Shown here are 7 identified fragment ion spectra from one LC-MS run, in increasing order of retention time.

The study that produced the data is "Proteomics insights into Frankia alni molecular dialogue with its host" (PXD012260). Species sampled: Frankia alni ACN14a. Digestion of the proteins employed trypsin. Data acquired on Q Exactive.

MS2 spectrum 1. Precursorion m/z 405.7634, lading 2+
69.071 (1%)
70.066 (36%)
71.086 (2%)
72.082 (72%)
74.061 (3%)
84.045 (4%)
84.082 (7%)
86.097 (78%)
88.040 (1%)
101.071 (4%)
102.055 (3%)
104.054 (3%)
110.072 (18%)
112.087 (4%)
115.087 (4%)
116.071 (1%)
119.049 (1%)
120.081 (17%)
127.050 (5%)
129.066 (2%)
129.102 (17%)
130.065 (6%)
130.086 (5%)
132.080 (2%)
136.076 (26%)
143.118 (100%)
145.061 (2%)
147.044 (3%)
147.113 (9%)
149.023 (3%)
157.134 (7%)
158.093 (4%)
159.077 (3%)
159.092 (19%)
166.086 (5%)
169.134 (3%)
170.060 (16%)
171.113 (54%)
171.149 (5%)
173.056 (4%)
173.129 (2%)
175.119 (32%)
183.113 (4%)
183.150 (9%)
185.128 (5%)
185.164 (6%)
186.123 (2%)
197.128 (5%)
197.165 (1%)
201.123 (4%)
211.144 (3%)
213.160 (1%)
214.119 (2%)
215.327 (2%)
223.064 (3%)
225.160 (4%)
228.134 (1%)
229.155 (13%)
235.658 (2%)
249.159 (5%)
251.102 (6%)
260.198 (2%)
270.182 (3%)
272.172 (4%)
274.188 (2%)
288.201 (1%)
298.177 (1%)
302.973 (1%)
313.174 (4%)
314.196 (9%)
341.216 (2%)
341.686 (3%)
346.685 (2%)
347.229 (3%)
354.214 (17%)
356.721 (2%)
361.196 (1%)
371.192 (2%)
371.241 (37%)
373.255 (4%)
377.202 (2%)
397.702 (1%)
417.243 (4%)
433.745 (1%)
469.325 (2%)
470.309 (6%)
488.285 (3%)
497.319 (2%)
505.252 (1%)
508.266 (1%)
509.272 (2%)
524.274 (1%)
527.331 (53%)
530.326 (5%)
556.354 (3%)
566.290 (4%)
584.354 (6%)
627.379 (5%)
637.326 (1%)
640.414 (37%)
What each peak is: 175.119 y(1) | 274.188 y(2) | 371.241 y(3) | 470.309 y(4) | 235.658 y(4)++ | 527.331 y(5) | 640.414 y(6) | 171.113 b(2) | 341.216 b(4) | 158.093 y(1)-NH3 | 354.214 y(3)-NH3 | 143.118 a(2) | 169.134 internal VP-CO | 185.164 internal VL-CO | 197.128 internal VP | 213.160 internal VL | 270.182 internal VLG | 70.066 immonium P | 72.082 immonium V | 86.097 immonium L/I | 112.087 immonium R-NH3
Interpretation: AVLGVPVR
Assignment confidence: almost certain
Modified residues: none
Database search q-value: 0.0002
Order taken from the database: A1-V2

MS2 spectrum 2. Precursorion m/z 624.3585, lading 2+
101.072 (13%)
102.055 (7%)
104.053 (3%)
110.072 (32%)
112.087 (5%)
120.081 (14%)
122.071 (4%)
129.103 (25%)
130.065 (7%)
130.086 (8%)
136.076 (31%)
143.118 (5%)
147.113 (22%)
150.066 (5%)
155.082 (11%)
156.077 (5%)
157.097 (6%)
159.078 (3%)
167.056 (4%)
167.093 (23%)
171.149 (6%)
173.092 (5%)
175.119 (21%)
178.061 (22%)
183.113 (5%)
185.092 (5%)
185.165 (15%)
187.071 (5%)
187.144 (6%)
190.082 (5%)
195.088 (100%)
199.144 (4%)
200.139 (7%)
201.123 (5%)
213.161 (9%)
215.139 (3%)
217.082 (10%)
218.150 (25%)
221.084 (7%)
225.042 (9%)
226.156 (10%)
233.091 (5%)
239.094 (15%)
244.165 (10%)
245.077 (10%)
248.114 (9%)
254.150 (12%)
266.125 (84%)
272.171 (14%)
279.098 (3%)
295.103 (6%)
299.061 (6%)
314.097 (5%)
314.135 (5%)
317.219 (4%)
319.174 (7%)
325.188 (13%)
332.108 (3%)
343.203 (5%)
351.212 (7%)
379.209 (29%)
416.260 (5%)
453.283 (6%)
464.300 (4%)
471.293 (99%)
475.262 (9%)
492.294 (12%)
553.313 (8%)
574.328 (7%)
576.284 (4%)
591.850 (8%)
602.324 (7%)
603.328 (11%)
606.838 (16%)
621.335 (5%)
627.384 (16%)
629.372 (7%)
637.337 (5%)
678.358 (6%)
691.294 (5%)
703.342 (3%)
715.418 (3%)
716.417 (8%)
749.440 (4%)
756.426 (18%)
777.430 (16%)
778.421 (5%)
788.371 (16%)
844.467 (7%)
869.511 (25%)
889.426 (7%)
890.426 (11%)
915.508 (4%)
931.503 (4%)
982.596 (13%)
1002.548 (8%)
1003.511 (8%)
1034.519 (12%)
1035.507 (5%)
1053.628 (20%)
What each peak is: 147.113 y(1) | 218.150 y(2) | 317.219 y(3) | 471.293 y(5) | 627.384 y(7) | 756.426 y(8) | 869.511 y(9) | 982.596 y(10) | 1053.628 y(11) | 195.088 b(2) | 266.125 b(3) | 379.209 b(4) | 492.294 b(5) | 621.335 b(6) | 678.358 b(7) | 777.430 b(8) | 931.503 b(10) | 129.103 y(1)-H2O | 130.086 y(1)-NH3 | 200.139 y(2)-H2O | 201.123 y(2)-NH3 | 248.114 b(3)-H2O | 603.328 b(6)-H2O | 167.093 a(2) | 351.212 a(4) | 464.300 a(5) | 155.082 internal PG | 157.097 internal GV | 159.078 internal EG-CO | 187.071 internal EG | 254.150 internal GVP | 325.188 internal PGVA | 102.055 immonium E | 110.072 immonium H
Interpretation: GHALLEGVPGVAK
Assignment confidence: almost certain
Modified residues: none
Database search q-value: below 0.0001
Order taken from the database: G1-H2, P9-G10

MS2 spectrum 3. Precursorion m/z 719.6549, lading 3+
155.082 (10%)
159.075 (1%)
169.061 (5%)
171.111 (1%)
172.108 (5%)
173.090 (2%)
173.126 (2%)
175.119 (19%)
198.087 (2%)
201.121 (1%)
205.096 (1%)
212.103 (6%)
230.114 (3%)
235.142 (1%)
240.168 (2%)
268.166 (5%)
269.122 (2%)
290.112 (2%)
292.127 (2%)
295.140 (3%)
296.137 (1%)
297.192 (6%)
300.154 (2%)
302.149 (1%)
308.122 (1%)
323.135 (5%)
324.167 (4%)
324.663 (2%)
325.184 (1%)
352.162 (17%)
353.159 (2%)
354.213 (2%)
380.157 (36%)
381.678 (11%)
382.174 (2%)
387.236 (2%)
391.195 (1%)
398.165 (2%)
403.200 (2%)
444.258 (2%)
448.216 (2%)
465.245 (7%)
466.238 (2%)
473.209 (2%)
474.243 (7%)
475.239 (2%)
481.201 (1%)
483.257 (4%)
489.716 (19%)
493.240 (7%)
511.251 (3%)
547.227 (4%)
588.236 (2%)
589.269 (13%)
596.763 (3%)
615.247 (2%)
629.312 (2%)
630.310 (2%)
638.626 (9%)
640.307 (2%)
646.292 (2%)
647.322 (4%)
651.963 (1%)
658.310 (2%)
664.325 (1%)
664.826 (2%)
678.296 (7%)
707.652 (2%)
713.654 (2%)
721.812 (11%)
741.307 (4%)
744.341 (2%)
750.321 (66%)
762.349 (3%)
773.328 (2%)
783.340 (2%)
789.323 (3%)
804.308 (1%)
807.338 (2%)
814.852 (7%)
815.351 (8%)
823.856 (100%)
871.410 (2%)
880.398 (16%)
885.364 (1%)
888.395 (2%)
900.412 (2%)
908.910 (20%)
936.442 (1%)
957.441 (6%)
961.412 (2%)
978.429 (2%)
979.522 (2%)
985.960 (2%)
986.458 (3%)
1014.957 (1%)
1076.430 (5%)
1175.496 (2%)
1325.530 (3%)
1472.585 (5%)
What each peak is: 175.119 y(1) | 647.322 y(5) | 324.167 y(5)++ | 762.349 y(6) | 381.678 y(6)++ | 978.429 y(8) | 489.716 y(8)++ | 547.227 y(9)++ | 596.763 y(10)++ | 678.296 y(11)++ | 721.812 y(12)++ | 750.321 y(13)++ | 823.856 y(14)++ | 880.398 y(15)++ | 908.910 y(16)++ | 957.441 y(17)++ | 638.626 y(17)+++ | 398.165 b(5) | 511.251 b(6) | 473.209 y(4)-H2O | 629.312 y(5)-H2O | 744.341 y(6)-H2O | 481.201 y(8)-NH3++ | 1076.430 y(9)-NH3 | 1175.496 y(10)-NH3 | 814.852 y(14)-H2O++ | 815.351 y(14)-NH3++ | 169.061 b(2)-H2O | 323.135 b(4)-H2O | 380.157 b(5)-H2O | 493.240 b(6)-H2O | 640.307 b(7)-H2O | 159.075 a(2) | 483.257 a(6) | 713.654 prec-H2O+++ | 155.082 internal GP | 171.111 internal GL | 205.096 internal FG | 212.103 internal GGP | 268.166 internal PGL | 269.122 internal GGPG | 290.112 internal GSY-H2O | 292.127 internal FGS | 308.122 internal GSY
Interpretation: EGGPGLFGSYVDTDDRNSDR
Assignment confidence: almost certain
Modified residues: none
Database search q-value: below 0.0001
Order taken from the database: E1-G3, T13-D14, R16-D19

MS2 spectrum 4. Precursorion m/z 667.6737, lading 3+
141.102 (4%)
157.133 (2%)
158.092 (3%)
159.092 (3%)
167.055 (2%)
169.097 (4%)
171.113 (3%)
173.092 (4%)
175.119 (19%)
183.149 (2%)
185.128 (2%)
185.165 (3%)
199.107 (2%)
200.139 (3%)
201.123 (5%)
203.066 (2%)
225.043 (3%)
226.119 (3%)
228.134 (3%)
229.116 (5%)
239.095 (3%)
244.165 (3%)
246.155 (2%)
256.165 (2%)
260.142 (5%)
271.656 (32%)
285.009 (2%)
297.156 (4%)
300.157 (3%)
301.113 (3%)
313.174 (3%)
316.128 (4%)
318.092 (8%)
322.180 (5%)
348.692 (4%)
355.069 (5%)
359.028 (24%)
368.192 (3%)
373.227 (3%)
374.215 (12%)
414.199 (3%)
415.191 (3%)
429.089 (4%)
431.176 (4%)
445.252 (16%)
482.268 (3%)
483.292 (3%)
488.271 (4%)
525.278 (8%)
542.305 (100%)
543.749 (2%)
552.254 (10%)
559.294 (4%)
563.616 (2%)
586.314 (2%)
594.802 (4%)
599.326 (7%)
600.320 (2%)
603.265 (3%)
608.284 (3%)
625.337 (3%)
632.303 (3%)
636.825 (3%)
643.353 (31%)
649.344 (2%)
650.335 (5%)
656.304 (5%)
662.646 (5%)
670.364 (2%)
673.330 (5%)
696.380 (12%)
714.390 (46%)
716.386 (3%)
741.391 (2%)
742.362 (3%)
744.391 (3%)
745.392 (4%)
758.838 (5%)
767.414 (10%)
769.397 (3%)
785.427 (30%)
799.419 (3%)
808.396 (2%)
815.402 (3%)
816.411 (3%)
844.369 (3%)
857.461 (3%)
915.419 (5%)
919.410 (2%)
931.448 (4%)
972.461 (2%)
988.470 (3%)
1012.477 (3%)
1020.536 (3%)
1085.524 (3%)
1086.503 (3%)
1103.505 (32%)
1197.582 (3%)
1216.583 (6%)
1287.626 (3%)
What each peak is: 175.119 y(1) | 246.155 y(2) | 374.215 y(4) | 445.252 y(5) | 542.305 y(6) | 271.656 y(6)++ | 643.353 y(7) | 322.180 y(7)++ | 714.390 y(8) | 785.427 y(9) | 260.142 b(2) | 373.227 b(3) | 559.294 b(5) | 673.330 b(6) | 988.470 b(9) | 1103.505 b(10) | 552.254 b(10)++ | 1216.583 b(11) | 1287.626 b(12) | 158.092 y(1)-NH3 | 525.278 y(6)-NH3 | 625.337 y(7)-H2O | 313.174 y(7)-H2O++ | 696.380 y(8)-H2O | 348.692 y(8)-H2O++ | 767.414 y(9)-H2O | 1197.582 y(13)-H2O | 656.304 b(6)-NH3 | 769.397 b(7)-NH3 | 141.102 internal PA-CO | 157.133 internal LA-CO | 169.097 internal PA | 171.113 internal TP-CO | 173.092 internal AT | 185.128 internal LA | 199.107 internal TP | 200.139 internal NL-CO | 201.123 internal LS | 203.066 internal SD | 226.119 internal PAG | 228.134 internal NL | 256.165 internal LAA | 297.156 internal PAGA | 300.157 internal IDA | 301.113 internal DAN | 318.092 internal SDD | 368.192 internal PAGAA | 414.199 internal IDAN | 431.176 internal LSDD
Interpretation: MKIDANLSDDLAATPAGAAR
Assignment confidence: almost certain
Modified residues: none
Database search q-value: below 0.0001
Order taken from the database: M1-K2, D4-A5, L7-D9, G17-A18

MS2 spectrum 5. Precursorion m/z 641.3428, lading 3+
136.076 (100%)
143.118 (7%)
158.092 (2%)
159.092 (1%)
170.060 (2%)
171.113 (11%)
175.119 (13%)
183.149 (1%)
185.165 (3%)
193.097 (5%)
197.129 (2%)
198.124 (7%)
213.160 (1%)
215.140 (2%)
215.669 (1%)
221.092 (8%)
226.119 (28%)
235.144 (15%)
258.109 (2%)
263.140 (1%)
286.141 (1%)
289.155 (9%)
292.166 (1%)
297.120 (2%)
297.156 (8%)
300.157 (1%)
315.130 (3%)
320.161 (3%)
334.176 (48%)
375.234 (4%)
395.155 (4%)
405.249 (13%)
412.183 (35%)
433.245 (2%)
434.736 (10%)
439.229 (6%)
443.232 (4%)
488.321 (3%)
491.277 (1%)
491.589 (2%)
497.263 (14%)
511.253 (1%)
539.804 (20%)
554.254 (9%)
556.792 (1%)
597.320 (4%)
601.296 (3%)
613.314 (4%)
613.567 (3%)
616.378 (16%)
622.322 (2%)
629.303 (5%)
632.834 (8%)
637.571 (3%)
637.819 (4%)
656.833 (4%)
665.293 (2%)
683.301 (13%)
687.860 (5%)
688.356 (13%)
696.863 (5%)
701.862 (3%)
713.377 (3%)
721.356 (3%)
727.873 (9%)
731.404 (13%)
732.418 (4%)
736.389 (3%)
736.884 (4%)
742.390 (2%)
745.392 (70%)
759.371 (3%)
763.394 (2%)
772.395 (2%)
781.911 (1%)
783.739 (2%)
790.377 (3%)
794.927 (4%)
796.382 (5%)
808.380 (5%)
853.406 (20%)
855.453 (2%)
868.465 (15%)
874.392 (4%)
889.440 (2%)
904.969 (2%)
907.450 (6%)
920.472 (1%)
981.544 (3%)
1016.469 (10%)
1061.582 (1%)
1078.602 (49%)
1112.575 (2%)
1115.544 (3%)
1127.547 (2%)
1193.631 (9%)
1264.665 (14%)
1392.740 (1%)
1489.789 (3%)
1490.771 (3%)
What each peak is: 175.119 y(1) | 375.234 y(3) | 488.321 y(4) | 616.378 y(5) | 731.404 y(6) | 868.465 y(7) | 434.736 y(7)++ | 981.544 y(8) | 491.277 y(8)++ | 1078.602 y(9) | 539.804 y(9)++ | 1193.631 y(10) | 597.320 y(10)++ | 1264.665 y(11) | 632.834 y(11)++ | 696.863 y(12)++ | 1489.789 y(13) | 745.392 y(13)++ | 794.927 y(14)++ | 904.969 y(16)++ | 171.113 b(2) | 334.176 b(3) | 433.245 b(4) | 158.092 y(1)-NH3 | 1061.582 y(9)-NH3 | 687.860 y(12)-H2O++ | 688.356 y(12)-NH3++ | 736.389 y(13)-H2O++ | 736.884 y(13)-NH3++ | 143.118 a(2) | 405.249 a(4) | 193.097 internal GY-CO | 197.129 internal VP | 198.124 internal PQ-CO | 215.140 internal LT | 221.092 internal GY | 226.119 internal PQ | 235.144 internal YV-CO | 263.140 internal YV | 297.156 internal PQA | 315.130 internal QAD | 320.161 internal GYV | 412.183 internal PQAD | 622.322 internal PQADPL | 136.076 immonium Y
Interpretation: IGYVPQADPLHDQLTVR
Assignment confidence: almost certain
Modified residues: none
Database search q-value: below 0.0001
Order taken from the database: T15-V16

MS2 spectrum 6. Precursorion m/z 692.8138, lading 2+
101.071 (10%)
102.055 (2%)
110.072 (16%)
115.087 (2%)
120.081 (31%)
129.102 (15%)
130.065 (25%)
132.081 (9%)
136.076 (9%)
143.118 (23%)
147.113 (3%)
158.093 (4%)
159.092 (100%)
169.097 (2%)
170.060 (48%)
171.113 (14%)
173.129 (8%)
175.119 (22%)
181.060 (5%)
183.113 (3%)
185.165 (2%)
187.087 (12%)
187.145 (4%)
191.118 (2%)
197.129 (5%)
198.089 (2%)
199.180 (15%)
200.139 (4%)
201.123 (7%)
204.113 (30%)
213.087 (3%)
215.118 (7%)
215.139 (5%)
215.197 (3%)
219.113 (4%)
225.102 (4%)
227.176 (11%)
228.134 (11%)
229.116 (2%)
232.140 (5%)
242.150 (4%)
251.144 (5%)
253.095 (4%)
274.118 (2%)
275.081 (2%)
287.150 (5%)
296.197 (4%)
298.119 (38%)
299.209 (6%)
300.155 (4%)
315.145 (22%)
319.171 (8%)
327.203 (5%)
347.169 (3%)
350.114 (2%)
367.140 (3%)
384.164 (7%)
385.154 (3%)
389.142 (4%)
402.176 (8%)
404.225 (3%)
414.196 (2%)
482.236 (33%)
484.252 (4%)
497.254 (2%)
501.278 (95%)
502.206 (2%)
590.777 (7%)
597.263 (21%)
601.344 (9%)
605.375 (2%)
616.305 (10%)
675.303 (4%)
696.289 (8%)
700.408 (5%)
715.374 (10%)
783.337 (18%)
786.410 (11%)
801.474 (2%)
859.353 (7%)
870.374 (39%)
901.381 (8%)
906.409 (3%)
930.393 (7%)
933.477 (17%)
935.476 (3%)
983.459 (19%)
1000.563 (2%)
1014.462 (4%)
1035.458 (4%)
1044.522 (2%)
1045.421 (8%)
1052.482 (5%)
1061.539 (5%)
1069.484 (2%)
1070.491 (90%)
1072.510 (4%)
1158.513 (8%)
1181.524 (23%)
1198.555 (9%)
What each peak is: 175.119 y(1) | 232.140 y(2) | 319.171 y(3) | 482.236 y(4) | 597.263 y(5) | 783.337 y(6) | 870.374 y(7) | 983.459 y(8) | 1070.491 y(9) | 1198.555 y(10) | 315.145 b(2) | 402.176 b(3) | 158.093 y(1)-NH3 | 1052.482 y(9)-H2O | 1181.524 y(10)-NH3 | 590.777 y(10)-H2O++ | 298.119 b(2)-NH3 | 384.164 b(3)-H2O | 385.154 b(3)-NH3 | 497.254 b(4)-H2O | 287.150 a(2) | 173.129 internal SL-CO | 183.113 internal SL-H2O | 201.123 internal SL | 274.118 internal SW | 101.071 immonium Q | 136.076 immonium Y | 159.092 immonium W
Interpretation: WQSLSWDYSGR
Assignment confidence: highly likely
Modified residues: none
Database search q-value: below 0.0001
Order taken from the database: none
Probably mixed in: AVGVDAGGC(+57.02)NIQFAVDPATGR [z=3] - 171.113 b(2) | 228.134 b(3) | 327.203 b(4) | 404.225 y(4) | 501.278 y(5) | 616.305 y(6) | 715.374 y(7) | 786.410 y(8) | 901.381 b(10) | 933.477 y(9) | 1014.462 b(11) | 1061.539 y(10)

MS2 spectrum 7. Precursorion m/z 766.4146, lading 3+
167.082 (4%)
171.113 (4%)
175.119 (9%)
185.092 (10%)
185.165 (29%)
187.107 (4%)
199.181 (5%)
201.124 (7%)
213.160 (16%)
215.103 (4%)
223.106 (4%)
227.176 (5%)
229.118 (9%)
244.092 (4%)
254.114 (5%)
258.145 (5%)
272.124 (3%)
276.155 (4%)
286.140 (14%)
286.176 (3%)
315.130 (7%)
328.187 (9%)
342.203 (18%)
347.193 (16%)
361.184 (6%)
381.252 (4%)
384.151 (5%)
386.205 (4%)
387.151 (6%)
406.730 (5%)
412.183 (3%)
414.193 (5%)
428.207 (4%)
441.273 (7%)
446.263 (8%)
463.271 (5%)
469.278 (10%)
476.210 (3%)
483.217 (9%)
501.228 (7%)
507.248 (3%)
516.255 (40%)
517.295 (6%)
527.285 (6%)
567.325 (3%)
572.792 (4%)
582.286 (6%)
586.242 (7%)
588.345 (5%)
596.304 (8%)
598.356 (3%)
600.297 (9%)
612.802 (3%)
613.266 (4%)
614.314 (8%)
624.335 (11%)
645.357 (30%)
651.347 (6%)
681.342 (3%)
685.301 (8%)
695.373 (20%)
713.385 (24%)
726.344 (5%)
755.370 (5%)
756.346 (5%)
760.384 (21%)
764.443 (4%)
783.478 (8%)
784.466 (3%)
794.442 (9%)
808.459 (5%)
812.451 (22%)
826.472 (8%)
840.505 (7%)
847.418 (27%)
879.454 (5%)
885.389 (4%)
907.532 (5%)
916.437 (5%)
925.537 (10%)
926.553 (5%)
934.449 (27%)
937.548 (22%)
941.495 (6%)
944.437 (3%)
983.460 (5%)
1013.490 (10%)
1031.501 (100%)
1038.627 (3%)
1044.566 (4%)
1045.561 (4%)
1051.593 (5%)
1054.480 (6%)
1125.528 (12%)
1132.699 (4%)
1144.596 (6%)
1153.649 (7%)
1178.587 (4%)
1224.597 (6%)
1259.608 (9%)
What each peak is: 276.155 y(2) | 347.193 y(3) | 446.263 y(4) | 517.295 y(5) | 645.357 y(7) | 213.160 b(2) | 328.187 b(3) | 527.285 b(6) | 614.314 b(7) | 713.385 b(8) | 812.451 b(9) | 925.537 b(10) | 1038.627 b(11) | 1153.649 b(12) | 258.145 y(2)-H2O | 916.437 y(10)-NH3 | 1013.490 y(11)-NH3 | 507.248 y(11)-NH3++ | 596.304 b(7)-H2O | 695.373 b(8)-H2O | 794.442 b(9)-H2O | 907.532 b(10)-H2O | 185.165 a(2) | 244.092 internal DAG | 254.114 internal PSS-H2O | 272.124 internal PSS | 286.140 internal VDA | 286.176 internal SVV | 315.130 internal DAGA | 342.203 internal LLD | 441.273 internal VLLD
Interpretation: LVDAGASVVLLDLPSSNGAAVAEK at M+1
Assignment confidence: highly likely
Modified residues: none
Order taken from the database: L1-V2, A4-A6, L13-N17, G18-A19, E23-K24